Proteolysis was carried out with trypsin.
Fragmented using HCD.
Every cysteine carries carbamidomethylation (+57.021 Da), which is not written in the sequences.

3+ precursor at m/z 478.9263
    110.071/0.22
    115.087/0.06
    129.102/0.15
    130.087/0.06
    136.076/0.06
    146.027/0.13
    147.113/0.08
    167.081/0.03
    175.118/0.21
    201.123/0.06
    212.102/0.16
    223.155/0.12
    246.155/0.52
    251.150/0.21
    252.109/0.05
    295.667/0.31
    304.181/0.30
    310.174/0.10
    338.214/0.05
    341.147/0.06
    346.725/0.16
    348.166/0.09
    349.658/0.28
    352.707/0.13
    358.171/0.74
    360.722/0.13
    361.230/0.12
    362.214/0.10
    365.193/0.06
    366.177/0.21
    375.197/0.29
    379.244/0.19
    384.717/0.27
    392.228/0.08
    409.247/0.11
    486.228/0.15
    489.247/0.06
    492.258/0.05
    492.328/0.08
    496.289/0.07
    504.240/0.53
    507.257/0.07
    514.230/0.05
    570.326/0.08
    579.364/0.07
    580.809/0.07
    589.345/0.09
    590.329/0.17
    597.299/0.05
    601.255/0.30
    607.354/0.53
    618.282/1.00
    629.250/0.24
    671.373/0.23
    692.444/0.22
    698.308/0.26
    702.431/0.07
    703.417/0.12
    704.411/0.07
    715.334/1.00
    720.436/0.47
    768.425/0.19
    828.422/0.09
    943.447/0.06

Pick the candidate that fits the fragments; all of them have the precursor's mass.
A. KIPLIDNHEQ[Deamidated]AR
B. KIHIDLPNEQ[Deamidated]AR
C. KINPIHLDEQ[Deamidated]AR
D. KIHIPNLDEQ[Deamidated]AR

KIHIDLPNEQ[Deamidated]AR, option B. The number of matched b and y ions is 5 for A, 17 for B, 6 for C and 9 for D.

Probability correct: 99%
Peaks accounted for: H immonium 110.071, y1 175.118, int(PN) 212.102, int(IH-CO) 223.155, y2 246.155, int(IH) 251.150, b5-NH3²⁺ 295.667, b5²⁺ 304.181, int(PNE) 341.147, y6-NH3²⁺ 349.658, y6²⁺ 358.171, b6²⁺ 360.722, b3-H2O 361.230, b3-NH3 362.214, int(HID) 366.177, y3 375.197, b3 379.244, b7²⁺ 409.247, y4-H2O 486.228, b4 492.328, y4 504.240, b5-H2O 589.345, b5-NH3 590.329, y10²⁺ 597.299, y5-NH3 601.255, b5 607.354, y5 618.282, a6 692.444, y6-NH3 698.308, b6-H2O 702.431, b6-NH3 703.417, y6 715.334, b6 720.436, y7 828.422, y8 943.447